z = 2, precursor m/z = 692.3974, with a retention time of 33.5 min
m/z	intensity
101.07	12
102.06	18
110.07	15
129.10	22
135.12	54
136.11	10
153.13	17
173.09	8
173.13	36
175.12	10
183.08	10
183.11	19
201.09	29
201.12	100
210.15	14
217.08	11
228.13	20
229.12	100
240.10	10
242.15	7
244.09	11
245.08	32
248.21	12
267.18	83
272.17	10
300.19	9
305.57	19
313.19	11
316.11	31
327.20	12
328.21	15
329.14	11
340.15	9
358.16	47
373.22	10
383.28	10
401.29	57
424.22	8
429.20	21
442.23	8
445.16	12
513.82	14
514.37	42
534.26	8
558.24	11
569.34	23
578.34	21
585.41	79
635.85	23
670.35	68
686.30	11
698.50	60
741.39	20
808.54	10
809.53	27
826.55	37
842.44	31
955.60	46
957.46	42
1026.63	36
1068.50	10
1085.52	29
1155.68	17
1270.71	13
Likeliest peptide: LDEAEQLALK[+6.0201]GGK[+6.0201], about even or LDEAEQIALK[+6.0201]GGK[+6.0201], about even
Mass alone cannot separate the I and L versions.
Observed mass: 1382.780 Da
Annotation under the best match: y1 (153.13), y2 (210.15), y3 (267.18), y4 (401.29), y5 (514.37), y6 (585.41), y7 (698.50), y8 (826.55), y9 (955.60), y10 (1026.63), y10++ (513.82), y11 (1155.68), y11++ (578.34), y12 (1270.71), y12++ (635.85), b2 (229.12), b3 (358.16), b4 (429.20), b5 (558.24), b6 (686.30), y1-H2O (135.12), y1-NH3 (136.11), y4-H2O (383.28), y8-NH3 (809.53), y11-H2O++ (569.34), b3-H2O (340.15), a2 (201.12), int(EA-CO) (173.09), int(EA-H2O) (183.08), int(EA) (201.09), int(DE-CO) (217.08), int(QL) (242.15), int(DE) (245.08), int(LK[+6.0201]) (248.21), int(QLA) (313.19), int(DEA) (316.11), int(AEQ) (329.14), int(AEQL) (442.23), int(DEAE) (445.16), imm. Q (101.07), imm. E (102.06)

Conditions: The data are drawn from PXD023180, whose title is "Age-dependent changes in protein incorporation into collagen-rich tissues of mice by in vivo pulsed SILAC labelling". The sample was prepared from Mus musculus. Protease: trypsin. How were the ions fragmented? By HCD.